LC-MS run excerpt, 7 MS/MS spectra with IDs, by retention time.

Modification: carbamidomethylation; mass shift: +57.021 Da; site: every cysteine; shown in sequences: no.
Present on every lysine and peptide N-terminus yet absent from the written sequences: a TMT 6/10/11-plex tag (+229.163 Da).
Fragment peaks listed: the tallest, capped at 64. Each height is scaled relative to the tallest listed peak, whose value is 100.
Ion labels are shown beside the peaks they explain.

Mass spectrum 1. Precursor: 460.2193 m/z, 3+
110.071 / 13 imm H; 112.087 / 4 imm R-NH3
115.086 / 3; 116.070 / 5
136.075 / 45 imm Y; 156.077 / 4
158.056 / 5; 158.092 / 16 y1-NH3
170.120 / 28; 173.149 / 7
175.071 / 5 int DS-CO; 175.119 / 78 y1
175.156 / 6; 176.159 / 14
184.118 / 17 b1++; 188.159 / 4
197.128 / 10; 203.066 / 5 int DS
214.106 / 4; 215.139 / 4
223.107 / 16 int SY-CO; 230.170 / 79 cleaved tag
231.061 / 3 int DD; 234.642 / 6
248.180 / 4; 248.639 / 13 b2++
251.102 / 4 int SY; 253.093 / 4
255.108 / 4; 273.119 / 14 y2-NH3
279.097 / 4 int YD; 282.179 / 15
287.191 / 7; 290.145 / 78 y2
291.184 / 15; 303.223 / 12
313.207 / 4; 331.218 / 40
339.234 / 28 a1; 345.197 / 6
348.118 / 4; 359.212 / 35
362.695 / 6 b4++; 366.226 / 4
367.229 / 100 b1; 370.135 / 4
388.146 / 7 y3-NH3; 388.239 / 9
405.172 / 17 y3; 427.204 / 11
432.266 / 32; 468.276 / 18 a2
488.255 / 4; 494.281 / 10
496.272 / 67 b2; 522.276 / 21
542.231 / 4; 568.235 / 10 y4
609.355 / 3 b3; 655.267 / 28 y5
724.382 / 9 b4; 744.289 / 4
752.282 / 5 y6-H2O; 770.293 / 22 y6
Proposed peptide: HEIDSYDDR (0.99)
Formula: C55[13C]4H88N15[15N]O22; Monoisotopic mass: 1377.6364 Da; Backbone bonds with an ion: 8 of 8; Measured neutral mass: 1377.636 Da

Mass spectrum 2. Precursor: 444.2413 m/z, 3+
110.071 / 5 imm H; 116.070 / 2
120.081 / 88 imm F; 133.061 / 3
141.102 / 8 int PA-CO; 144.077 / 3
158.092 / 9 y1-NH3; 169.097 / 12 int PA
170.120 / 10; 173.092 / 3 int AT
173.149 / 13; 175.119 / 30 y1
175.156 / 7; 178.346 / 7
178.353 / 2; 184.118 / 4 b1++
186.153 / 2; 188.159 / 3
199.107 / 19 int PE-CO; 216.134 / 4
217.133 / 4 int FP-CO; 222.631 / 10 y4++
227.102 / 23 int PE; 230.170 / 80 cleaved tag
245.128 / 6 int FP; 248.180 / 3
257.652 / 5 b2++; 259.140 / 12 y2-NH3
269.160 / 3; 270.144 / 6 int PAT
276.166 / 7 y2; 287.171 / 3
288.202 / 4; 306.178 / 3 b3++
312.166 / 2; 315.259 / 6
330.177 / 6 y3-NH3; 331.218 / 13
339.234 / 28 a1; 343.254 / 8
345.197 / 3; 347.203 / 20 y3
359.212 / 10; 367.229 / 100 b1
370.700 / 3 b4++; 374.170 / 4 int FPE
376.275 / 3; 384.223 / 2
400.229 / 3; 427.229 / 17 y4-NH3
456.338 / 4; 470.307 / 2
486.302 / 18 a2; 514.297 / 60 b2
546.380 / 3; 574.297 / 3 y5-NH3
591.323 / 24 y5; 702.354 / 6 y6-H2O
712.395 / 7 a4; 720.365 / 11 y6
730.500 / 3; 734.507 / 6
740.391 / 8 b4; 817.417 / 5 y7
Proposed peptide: HFPEFPATR (0.99)
Formula: C60[13C]4H92N15[15N]O15; Monoisotopic mass: 1329.7033 Da; Backbone bonds with an ion: 8 of 8; Source protein: Coiled-coil domain-containing protein 50 (CCDC50, Q8IVM0); Measured neutral mass: 1329.702 Da

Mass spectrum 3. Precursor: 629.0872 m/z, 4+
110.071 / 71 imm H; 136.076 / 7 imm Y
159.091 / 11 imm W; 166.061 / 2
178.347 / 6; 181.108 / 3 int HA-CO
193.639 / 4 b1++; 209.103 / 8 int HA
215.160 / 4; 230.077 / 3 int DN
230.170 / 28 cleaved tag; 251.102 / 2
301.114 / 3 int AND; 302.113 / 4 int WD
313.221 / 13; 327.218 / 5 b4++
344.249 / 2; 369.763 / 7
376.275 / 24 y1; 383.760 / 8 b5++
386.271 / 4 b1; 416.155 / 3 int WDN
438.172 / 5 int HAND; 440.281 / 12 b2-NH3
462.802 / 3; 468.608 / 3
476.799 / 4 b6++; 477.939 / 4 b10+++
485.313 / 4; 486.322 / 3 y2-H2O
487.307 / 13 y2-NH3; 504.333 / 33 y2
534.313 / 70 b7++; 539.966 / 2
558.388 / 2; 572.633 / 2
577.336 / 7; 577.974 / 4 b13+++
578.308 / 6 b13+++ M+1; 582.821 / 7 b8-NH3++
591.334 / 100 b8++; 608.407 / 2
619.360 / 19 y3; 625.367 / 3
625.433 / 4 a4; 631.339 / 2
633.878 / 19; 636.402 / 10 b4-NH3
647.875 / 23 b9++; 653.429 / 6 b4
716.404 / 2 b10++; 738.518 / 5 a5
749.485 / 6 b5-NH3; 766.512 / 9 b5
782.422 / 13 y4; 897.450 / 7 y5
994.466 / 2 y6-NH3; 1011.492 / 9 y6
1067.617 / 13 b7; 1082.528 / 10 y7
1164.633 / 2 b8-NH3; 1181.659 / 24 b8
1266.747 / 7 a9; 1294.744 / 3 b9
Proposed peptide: RAPVIWDNIHANDYDQK (0.99)
Formula: C107[13C]8H175N29[15N]2O32; Monoisotopic mass: 2512.3229 Da; Backbone bonds with an ion: 14 of 16; Measured neutral mass: 2512.320 Da

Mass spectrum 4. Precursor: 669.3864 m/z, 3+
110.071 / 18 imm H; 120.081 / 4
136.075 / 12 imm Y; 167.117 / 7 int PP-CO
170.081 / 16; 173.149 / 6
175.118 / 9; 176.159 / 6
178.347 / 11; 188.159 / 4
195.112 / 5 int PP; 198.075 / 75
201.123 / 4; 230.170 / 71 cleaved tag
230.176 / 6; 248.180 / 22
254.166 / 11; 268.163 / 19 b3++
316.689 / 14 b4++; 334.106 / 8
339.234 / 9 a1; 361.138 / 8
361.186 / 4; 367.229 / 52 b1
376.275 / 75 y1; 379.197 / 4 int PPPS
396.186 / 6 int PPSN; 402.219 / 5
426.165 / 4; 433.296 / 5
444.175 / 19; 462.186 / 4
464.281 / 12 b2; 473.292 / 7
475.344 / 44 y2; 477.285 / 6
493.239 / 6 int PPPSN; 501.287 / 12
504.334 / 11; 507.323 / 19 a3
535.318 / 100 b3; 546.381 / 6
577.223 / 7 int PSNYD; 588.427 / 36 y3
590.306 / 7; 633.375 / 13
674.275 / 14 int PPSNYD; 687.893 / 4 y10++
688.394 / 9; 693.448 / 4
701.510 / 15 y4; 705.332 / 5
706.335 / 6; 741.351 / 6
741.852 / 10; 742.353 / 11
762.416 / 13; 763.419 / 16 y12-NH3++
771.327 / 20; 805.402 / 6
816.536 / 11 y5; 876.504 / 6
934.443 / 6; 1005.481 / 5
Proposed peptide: HPAPPPSNYDILVK (0.99)
Formula: C88[13C]8H150N20[15N]2O24; Monoisotopic mass: 2005.1402 Da; Backbone bonds with an ion: 9 of 13; Source protein: Exosome complex exonuclease RRP44 (Dis3, Q9CSH3); Measured neutral mass: 2005.137 Da

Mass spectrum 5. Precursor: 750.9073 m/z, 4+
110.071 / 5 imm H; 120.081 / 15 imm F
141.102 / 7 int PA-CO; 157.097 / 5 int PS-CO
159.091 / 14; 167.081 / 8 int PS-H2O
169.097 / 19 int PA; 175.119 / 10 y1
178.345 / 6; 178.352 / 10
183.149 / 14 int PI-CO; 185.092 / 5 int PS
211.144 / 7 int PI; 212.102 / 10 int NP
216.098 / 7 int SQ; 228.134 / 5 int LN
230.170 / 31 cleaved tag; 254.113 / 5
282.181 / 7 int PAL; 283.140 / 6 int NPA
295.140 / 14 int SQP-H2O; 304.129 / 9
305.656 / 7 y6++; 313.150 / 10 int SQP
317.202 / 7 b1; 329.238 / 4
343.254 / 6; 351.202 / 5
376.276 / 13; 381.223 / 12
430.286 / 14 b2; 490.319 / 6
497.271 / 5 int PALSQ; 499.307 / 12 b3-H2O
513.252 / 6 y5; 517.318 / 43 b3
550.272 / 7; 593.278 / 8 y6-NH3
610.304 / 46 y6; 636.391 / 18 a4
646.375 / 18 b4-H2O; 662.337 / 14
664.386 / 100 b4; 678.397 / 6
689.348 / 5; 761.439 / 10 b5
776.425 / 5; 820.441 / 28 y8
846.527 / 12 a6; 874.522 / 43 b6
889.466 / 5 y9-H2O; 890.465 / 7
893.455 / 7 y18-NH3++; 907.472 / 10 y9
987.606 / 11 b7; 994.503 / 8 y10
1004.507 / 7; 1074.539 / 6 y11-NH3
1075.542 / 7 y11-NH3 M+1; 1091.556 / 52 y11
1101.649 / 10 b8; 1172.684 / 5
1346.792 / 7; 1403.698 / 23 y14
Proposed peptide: SLSFPILNPALSQPSQPSSPLPGSHGR (0.99)
Formula: C131[13C]4H215N36[15N]O40; Monoisotopic mass: 2999.6032 Da; Backbone bonds with an ion: 16 of 26; Source protein: RING finger protein 214 (RNF214, Q8ND24); Measured neutral mass: 2999.600 Da

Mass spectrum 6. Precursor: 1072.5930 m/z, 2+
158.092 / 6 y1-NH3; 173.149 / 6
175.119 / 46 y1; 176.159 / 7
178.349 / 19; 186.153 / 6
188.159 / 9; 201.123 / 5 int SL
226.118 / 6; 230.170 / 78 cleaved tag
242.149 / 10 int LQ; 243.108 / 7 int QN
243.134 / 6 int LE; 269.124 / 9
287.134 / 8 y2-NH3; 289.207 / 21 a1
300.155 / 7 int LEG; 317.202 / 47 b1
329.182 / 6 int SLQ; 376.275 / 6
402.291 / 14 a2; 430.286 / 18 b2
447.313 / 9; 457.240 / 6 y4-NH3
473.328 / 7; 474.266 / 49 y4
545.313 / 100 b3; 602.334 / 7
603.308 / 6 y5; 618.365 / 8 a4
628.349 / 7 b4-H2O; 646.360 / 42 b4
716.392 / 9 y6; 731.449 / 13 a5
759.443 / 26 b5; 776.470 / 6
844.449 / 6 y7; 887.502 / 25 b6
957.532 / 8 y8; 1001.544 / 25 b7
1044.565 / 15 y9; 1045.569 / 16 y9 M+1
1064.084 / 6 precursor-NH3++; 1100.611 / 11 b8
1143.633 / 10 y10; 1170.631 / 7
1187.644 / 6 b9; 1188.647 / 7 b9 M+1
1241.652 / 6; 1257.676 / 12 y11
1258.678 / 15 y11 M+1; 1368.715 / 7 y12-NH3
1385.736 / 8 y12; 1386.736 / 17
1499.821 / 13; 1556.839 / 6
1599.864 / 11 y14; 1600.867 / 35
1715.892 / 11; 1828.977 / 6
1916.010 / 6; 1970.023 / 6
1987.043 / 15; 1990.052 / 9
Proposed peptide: SLDTLQNVSLQLEGLER (0.99)
Formula: C89[13C]4H159N24[15N]O32; Monoisotopic mass: 2143.1688 Da; Backbone bonds with an ion: 14 of 16; Source protein: Protein Daple (CCDC88C, Q9P219); Measured neutral mass: 2143.171 Da

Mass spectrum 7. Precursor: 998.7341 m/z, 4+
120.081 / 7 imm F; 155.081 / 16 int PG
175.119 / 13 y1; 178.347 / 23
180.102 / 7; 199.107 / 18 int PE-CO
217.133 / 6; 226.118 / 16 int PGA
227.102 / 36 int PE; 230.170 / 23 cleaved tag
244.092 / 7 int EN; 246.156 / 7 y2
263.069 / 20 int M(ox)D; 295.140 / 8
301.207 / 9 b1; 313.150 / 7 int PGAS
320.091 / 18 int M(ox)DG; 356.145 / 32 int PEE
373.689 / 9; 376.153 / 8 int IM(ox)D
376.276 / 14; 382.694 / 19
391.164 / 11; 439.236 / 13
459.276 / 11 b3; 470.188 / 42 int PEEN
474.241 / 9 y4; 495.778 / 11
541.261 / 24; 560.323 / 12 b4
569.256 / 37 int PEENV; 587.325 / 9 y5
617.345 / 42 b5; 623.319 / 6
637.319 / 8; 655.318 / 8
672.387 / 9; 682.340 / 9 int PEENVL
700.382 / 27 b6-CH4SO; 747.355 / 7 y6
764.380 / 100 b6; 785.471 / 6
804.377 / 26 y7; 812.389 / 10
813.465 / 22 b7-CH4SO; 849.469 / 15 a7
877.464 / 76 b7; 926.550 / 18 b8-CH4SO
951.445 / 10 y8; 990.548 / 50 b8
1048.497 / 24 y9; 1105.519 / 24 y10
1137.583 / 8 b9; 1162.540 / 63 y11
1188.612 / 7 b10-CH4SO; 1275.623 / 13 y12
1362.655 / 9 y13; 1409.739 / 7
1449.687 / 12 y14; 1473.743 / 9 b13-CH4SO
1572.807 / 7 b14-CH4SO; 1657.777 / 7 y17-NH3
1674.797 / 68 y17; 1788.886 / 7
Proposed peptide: ASATGM(ox)IIM(ox)DGVEVPEENVLPGASSLGGPFGCLNNAR (0.99)
Formula: C166[13C]4H276N45[15N]O58S3; Monoisotopic mass: 3990.9328 Da; Backbone bonds with an ion: 22 of 36; Source protein: Glutaryl-CoA dehydrogenase, mitochondrial (GCDH, Q92947); Measured neutral mass: 3990.907 Da

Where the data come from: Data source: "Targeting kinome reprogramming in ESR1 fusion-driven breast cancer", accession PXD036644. Organisms in this study: Homo sapiens and Mus musculus. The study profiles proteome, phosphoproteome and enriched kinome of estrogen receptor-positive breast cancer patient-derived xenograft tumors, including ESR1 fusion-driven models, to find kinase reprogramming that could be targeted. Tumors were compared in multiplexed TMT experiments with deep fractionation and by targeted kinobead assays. Proteolysis was carried out with trypsin. The instrument in this experiment was LTQ Orbitrap; ions were fragmented by HCD.